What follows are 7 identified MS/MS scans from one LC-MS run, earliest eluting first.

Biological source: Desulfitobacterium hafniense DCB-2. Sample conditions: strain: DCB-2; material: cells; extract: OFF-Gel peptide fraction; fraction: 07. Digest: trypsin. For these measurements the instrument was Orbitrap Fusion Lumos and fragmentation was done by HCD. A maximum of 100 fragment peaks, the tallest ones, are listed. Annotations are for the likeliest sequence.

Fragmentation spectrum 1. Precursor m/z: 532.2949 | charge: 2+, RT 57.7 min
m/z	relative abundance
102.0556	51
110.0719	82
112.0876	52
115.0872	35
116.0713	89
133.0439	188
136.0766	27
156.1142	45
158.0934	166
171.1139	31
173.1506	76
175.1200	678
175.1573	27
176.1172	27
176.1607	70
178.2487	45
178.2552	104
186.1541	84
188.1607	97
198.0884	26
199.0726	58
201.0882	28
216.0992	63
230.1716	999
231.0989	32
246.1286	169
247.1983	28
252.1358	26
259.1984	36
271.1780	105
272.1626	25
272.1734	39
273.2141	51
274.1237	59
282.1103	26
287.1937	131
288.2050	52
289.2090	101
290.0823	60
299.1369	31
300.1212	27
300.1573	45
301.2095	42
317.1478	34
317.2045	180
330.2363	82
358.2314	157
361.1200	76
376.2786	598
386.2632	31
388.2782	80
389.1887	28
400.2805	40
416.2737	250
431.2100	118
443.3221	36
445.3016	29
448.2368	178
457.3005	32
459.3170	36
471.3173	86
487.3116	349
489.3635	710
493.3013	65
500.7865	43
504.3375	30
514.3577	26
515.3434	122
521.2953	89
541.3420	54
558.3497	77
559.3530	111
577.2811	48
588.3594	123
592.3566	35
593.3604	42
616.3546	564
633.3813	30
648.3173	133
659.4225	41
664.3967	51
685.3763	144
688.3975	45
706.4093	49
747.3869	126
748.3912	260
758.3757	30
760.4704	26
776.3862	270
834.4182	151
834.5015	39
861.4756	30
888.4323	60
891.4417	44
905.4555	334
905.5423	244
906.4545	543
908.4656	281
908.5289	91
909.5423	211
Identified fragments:
- y1 +R, 175.12
- y2 +I, 288.21
- y3 +C[Carbamidomethyl], 448.24
- y4 +E, 577.28
- y5 +A, 648.32
- y6 +V, 747.39
- b1 +[TMT6plex]-S, 317.20
- b2 +V, 416.27
- b3 +A, 487.31
- b4 +E, 616.35
- b5 +C[Carbamidomethyl], 776.39
- y1-NH3, 158.09
- y2-NH3, 271.18
- y3-NH3, 431.21
- b5-H2O, 758.38
- a1, 289.21
- a2, 388.28
- a3, 459.32
- a4, 588.36
- a5, 748.39
- internal VAE, 300.16
- internal AEC[Carbamidomethyl], 361.12
- imm(E), 102.06
- imm(R-NH3), 112.09
- imm(C(cam)), 133.04
- cleaved tag, 230.17
Peptide call: [TMT6plex]-SVAEC[Carbamidomethyl]IR
Probability correct: 99%
Also possible: none found
Bond coverage: 6 of 6
From protein: Diguanylate cyclase (Dhaf_1716, B8FPU8)

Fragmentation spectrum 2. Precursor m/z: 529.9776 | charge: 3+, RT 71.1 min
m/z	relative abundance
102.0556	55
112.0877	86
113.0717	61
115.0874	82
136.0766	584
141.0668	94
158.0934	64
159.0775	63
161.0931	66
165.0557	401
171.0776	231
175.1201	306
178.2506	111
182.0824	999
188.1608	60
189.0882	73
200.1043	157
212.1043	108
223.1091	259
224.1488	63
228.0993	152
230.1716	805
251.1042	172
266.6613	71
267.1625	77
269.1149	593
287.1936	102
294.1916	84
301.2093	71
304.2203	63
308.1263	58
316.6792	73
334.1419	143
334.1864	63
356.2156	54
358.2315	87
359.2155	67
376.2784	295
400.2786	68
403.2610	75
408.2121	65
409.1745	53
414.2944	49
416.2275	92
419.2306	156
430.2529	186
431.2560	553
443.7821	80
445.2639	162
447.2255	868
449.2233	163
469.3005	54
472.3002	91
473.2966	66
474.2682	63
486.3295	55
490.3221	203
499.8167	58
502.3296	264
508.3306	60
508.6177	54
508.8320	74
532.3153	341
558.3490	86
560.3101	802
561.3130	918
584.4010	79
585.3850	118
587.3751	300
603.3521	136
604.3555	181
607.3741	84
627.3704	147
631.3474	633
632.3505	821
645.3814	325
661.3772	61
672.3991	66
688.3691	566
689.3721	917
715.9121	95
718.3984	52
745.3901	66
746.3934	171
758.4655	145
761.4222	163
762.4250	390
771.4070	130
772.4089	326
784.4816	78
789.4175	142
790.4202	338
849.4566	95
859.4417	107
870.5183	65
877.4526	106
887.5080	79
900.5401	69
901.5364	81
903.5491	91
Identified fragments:
- y1 +K[TMT6plex], 376.28
- y2 +N, 490.32
- y3 +P, 587.38
- y3 2+, 294.19
- b1 +[TMT6plex]-Q, 358.23
- b2 +S, 445.26
- b3 +L, 558.35
- b4 +S, 645.38
- b5 +L, 758.47
- b6 +E, 887.51
- y2-NH3, 473.30
- b4-H2O, 627.37
- imm(E), 102.06
- cleaved tag, 230.17
Peptide call: [TMT6plex]-QSLSLENPNK[TMT6plex]
Probability correct: 90%
Also possible: none found
Bond coverage: 9 of 9
From protein: 5'-nucleotidase SurE (surE, B8FYS8)

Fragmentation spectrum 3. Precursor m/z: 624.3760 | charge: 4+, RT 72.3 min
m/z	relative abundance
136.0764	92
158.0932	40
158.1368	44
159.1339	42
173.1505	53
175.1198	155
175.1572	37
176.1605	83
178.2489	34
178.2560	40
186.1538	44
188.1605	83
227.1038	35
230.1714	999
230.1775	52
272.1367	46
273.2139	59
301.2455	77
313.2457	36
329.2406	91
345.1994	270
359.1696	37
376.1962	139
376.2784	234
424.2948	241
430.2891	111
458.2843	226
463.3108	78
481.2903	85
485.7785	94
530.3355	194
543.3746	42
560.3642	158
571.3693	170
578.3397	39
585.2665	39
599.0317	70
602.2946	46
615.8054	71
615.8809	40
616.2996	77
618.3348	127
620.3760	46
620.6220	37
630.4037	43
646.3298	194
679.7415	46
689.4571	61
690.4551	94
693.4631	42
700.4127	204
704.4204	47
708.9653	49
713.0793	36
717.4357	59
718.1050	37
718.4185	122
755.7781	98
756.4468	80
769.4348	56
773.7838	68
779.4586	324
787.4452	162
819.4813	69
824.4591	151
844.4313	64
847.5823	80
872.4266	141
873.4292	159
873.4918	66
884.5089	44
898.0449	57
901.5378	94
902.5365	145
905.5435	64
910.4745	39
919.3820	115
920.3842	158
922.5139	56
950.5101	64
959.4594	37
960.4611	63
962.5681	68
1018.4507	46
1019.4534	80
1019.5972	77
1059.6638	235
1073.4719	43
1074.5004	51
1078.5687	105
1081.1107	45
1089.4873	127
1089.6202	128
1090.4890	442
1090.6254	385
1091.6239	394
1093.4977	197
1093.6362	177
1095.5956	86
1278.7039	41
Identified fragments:
- y1 +K[TMT6plex], 376.28
- y3 +NK[TMT6plex], 847.58
- y3 2+, 424.29
- y5 +PD, 1059.66
- y5 2+, 530.34
- y6 2+ +K[TMT6plex], 708.97
- y9 2+ +SYQ, 898.04
- y9 3+, 599.03
- y10 2+ +E, 962.57
- y11 3+ +I, 679.74
- y12 3+ +L, 717.44
- b1 +[TMT6plex]-D, 345.20
- b2 +L, 458.28
- b3 +I, 571.37
- b4 +E, 700.41
- b5 +S, 787.45
- b6 +Y, 950.51
- b7 +Q, 1078.57
- b8 2+ +K[TMT6plex], 718.42
- b10 2+ +PD, 824.46
- b5-H2O, 769.43
- a2, 430.29
- a3, 543.37
- a6, 922.51
- imm(Y), 136.08
- cleaved tag, 230.17
Peptide call: [TMT6plex]-DLIESYQK[TMT6plex]PDNK[TMT6plex]K[TMT6plex]
Probability correct: 99%
Also possible: none found
Bond coverage: 10 of 12
From protein: Transcriptional regulator, MarR family (Dhaf_2461, B8FU75)

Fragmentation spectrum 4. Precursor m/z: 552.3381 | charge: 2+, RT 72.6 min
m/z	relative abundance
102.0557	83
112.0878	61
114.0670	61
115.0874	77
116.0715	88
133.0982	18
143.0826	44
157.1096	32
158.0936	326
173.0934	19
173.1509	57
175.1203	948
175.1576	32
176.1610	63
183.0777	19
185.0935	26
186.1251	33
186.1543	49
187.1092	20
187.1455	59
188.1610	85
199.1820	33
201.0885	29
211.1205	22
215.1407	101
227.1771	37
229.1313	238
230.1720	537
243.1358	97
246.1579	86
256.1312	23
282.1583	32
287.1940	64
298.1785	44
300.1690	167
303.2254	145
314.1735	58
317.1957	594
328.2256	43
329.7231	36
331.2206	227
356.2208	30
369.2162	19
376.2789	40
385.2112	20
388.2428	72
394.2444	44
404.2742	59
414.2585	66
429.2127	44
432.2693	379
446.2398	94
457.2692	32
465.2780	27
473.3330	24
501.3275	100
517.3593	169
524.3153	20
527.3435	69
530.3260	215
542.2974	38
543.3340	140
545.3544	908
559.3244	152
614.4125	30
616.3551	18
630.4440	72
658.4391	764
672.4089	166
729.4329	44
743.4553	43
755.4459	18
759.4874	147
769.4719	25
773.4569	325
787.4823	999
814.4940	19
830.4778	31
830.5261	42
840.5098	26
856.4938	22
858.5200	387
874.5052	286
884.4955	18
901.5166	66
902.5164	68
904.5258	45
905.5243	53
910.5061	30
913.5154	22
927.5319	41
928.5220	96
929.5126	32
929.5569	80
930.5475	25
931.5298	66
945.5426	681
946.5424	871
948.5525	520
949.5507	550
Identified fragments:
- y1 +R, 175.12
- y2 +A, 246.16
- y3 +A, 317.20
- y4 +E, 446.24
- y5 +L, 559.32
- y6 +L, 672.41
- y7 +T, 773.46
- b1 +[TMT6plex]-T, 331.22
- b2 +T, 432.27
- b3 +L, 545.35
- b4 +L, 658.44
- b5 +E, 787.48
- b6 +A, 858.52
- b7 +A, 929.56
- y1-H2O, 157.11
- y1-NH3, 158.09
- y2-NH3, 229.13
- y3-NH3, 300.17
- y4-NH3, 429.21
- y5-NH3, 542.30
- y7-H2O, 755.45
- b2-H2O, 414.26
- b3-H2O, 527.34
- b5-H2O, 769.47
- b6-H2O, 840.51
- a1, 303.23
- a2, 404.27
- a3, 517.36
- a4, 630.44
- a5, 759.49
- a6, 830.53
- precursor-H2O 2+, 543.33
- internal AA-CO, 115.09
- internal AA, 143.08
- internal EA-CO, 173.09
- internal EA-H2O, 183.08
- internal TL-CO, 187.15
- internal LL-CO, 199.18
- internal EA, 201.09
- internal TL, 215.14
- internal LL, 227.18
- internal LE, 243.14
- internal LEA, 314.17
- internal TLL, 328.23
- internal LLE, 356.22
- internal LEAA, 385.21
- internal TLLE, 457.27
- imm(E), 102.06
- imm(R-NH3), 112.09
- cleaved tag, 230.17
Peptide call: [TMT6plex]-TTLLEAAR
Probability correct: 99%
Also possible: none found
Bond coverage: 7 of 7
From protein: Zinc metalloprotease (Dhaf_3701, B8FR30)

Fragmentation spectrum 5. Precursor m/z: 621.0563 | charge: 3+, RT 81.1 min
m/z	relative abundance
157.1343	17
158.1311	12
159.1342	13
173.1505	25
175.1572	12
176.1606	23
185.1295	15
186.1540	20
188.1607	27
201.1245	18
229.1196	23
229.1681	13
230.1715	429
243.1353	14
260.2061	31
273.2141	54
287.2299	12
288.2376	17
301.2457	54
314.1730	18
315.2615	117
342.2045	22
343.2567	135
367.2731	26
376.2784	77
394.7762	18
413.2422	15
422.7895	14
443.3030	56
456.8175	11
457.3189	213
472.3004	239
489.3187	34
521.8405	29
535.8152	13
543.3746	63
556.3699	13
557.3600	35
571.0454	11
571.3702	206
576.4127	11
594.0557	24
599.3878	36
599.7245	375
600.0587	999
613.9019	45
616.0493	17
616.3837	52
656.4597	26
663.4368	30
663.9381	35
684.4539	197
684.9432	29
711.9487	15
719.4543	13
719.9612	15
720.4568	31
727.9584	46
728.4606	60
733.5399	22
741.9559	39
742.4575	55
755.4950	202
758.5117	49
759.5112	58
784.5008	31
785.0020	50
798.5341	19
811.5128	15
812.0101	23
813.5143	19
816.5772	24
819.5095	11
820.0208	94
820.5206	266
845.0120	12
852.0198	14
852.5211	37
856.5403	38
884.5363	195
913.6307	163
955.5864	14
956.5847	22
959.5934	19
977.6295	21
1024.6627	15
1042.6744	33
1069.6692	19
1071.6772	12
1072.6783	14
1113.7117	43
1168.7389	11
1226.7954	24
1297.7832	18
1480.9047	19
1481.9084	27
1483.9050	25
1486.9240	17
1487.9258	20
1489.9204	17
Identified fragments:
- y1 +K[TMT6plex], 376.28
- y2 +K[TMT6plex], 733.54
- y2 2+, 367.27
- y4 +PM[Oxidation], 977.63
- y4 2+, 489.32
- b1 +[TMT6plex]-I, 343.26
- b2 +E, 472.30
- b3 +V, 571.37
- b4 +L, 684.45
- b5 +A, 755.50
- b6 +E, 884.54
- y3-CH4SO, 816.58
- y4-CH4SO, 913.63
- y4-CH4SO 2+, 457.32
- y5-CH4SO, 1042.67
- y6-CH4SO, 1113.71
- y7-CH4SO, 1226.80
- a1, 315.26
- a3, 543.37
- a4, 656.46
- a6, 856.54
- precursor-CH4SO 3+, 599.72
- internal LAE, 314.17
- internal EVL, 342.20
- internal EVLA, 413.24
- cleaved tag, 230.17
Peptide call: [TMT6plex]-IEVLAEPM[Oxidation]K[TMT6plex]K[TMT6plex]
Probability correct: 99%
Also possible: none found
Bond coverage: 8 of 9
From protein: RNA-binding protein KhpB (khpB, B8G0L4)

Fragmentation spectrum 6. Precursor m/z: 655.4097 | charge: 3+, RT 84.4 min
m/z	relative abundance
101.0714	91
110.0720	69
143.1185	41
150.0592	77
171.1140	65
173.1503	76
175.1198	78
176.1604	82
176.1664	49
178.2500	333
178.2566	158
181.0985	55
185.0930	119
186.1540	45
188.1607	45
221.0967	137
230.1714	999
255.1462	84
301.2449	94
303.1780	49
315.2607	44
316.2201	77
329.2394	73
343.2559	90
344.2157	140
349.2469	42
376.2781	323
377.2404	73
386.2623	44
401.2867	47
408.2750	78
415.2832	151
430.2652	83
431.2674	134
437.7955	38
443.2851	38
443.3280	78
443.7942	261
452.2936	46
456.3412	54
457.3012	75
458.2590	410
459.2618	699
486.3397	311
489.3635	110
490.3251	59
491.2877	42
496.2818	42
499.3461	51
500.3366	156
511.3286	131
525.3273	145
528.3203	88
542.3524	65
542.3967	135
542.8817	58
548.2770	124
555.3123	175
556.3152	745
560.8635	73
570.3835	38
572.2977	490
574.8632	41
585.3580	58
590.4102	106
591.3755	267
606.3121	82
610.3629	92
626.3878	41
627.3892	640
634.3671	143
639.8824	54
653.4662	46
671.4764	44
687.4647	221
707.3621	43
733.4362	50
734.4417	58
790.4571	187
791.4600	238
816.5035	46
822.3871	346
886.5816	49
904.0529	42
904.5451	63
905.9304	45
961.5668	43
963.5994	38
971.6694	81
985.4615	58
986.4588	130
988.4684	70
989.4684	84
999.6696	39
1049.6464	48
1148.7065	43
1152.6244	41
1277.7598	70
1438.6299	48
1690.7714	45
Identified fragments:
- y1 +K[TMT6plex], 376.28
- y2 +L, 489.36
- y3 +T, 590.41
- y4 +P, 687.46
- y5 +E, 816.50
- b1 +[TMT6plex]-V, 329.24
- b3 2+ +K[TMT6plex]E, 408.28
- b5 +SF, 1049.65
- b5 2+, 525.33
- b6 +V, 1148.71
- b6 2+, 574.86
- b7 +E, 1277.76
- a1, 301.24
- cleaved tag, 230.17
Peptide call: [TMT6plex]-VK[TMT6plex]ESFVEPTLK[TMT6plex]
Probability correct: 90%
Also possible: none found
Bond coverage: 8 of 10
From protein: FAD-dependent protein C-terminal domain-containing protein (Dhaf_1155, B8G0Z9)

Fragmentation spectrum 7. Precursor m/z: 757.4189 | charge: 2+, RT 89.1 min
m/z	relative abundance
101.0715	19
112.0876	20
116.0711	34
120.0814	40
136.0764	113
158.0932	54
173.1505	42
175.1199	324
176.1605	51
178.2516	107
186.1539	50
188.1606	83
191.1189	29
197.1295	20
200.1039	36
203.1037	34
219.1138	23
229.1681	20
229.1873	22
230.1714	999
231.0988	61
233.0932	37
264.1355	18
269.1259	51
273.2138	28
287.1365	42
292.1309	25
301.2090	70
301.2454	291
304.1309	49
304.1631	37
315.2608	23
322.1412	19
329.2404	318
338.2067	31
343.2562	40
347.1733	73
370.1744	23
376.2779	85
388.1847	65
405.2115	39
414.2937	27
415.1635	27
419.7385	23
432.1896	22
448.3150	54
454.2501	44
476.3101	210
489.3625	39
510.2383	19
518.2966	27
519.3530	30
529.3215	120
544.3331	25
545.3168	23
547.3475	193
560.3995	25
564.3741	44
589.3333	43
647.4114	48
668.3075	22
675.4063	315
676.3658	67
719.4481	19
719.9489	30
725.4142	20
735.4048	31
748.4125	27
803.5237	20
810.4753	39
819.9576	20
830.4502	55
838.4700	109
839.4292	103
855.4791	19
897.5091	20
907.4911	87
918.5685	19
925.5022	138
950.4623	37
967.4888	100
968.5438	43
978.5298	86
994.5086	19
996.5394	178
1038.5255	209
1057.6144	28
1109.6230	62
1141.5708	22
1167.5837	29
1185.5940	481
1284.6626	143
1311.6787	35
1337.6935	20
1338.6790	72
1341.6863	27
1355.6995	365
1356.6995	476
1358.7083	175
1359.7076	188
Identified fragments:
- y1 +R, 175.12
- y2 +E, 304.16
- y3 +T, 405.21
- y4 +L, 518.30
- y5 +A, 589.33
- y6 +S, 676.37
- y7 +Y, 839.43
- y8 +Q, 967.49
- y9 +A, 1038.53
- y10 +F, 1185.59
- b1 +[TMT6plex]-V, 329.24
- b2 +F, 476.31
- b3 +A, 547.35
- b4 +Q, 675.41
- b5 +Y, 838.47
- b6 +S, 925.50
- b7 +A, 996.54
- b8 +L, 1109.62
- y1-NH3, 158.09
- y2-NH3, 287.14
- y3-NH3, 388.18
- y8-NH3, 950.46
- y10-H2O, 1167.58
- b6-H2O, 907.49
- b7-H2O, 978.53
- a1, 301.25
- a2, 448.32
- a3, 519.35
- a4, 647.41
- a5, 810.48
- a6, 897.51
- a7, 968.54
- precursor-H2O 2+, 748.41
- internal FA-CO, 191.12
- internal AQ, 200.10
- internal TE-CO, 203.10
- internal FA, 219.11
- internal TE, 231.10
- internal QY-CO, 264.14
- internal QY, 292.13
- internal YSA-H2O, 304.13
- internal YSA, 322.14
- internal FAQ, 347.17
- internal FAQY, 510.24
- imm(Q), 101.07
- imm(R-NH3), 112.09
- imm(F), 120.08
- imm(Y), 136.08
- cleaved tag, 230.17
Peptide call: [TMT6plex]-VFAQYSALTER
Probability correct: 99%
Also possible: none found
Bond coverage: 10 of 10
From protein: ABC transporter related (Dhaf_2470, B8FU84)